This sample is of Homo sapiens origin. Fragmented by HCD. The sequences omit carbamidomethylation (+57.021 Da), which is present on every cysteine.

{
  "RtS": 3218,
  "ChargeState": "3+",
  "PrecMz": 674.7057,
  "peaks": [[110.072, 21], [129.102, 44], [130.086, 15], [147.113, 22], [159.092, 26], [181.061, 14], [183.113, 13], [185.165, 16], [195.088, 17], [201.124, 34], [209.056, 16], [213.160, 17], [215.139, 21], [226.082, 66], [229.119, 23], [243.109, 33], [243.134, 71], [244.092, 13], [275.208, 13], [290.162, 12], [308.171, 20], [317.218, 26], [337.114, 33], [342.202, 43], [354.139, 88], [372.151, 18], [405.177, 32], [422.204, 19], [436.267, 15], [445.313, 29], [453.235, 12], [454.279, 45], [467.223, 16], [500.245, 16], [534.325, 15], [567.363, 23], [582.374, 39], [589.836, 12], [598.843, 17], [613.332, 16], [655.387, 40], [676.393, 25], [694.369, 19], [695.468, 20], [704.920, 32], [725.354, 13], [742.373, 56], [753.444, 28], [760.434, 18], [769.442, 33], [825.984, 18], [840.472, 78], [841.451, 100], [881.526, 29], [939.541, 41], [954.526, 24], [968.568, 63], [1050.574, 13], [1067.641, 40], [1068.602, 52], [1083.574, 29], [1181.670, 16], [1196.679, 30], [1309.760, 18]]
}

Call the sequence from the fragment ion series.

With a charge of 3+, the precursor at m/z 674.7057 amounts to 2021.095 Da as a neutral molecule.

y-ion series, C-terminus onward, starting at 19.018 (water plus a proton):
y1 147.113: +128.095 = K
y3 317.218: +170.105 = a gap that fits A + V, or G + L/I (order open)
y4 454.279: +137.061 = H
y5 567.363: +113.084 = L/I
y6 753.444: +186.081 = W
y7 840.472: +87.028 = S
y8 939.541: +99.069 = V
y10 1181.670: +242.129 = a gap that fits E + L/I, or K + N (order open)
Delta mass, final y ion to intact peptide (MH+): 840.43 = a gap of unknown composition

Reading from the N-terminal end, the b series starts at a proton (1.007):
b(n) 500.245: +499.238 = a gap of unknown composition
b(n) 613.332: +113.087 = L/I
b(n) 742.373: +129.041 = E
b(n) 841.451: +99.078 = V
b(n) 954.526: +113.075 = L/I
b(n) 1083.574: +129.048 = E

The steps fix [499.238]LEVLEVSWLH[170.105]K, where a mass stands for residues that they leave open. L is written for L/I.

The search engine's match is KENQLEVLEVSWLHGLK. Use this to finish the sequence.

499.238 Da is KENQ, whose residues add up to 499.239.
170.105 Da is GL, whose residues add up to 170.106.
Its calculated mass is 2021.095 Da, and the precursor gives 2021.095.

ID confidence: confident, 99%
Peak labels: 110.072 immonium H | 129.102 y1-H2O | 130.086 y1-NH3 | 147.113 y1 | 159.092 immonium W | 308.171 int(LHG) | 317.218 y3 | 342.202 int(LEV) | 354.139 int(ENQ-H2O) | 372.151 int(ENQ) | 436.267 y4-H2O | 454.279 y4 | 500.245 b4 | 567.363 y5 | 613.332 b5 | 725.354 b6-NH3 | 742.373 b6 | 753.444 y6 | 840.472 y7 | 841.451 b7 | 939.541 y8 | 954.526 b8 | 1050.574 y9-H2O | 1083.574 b9 | 1181.670 y10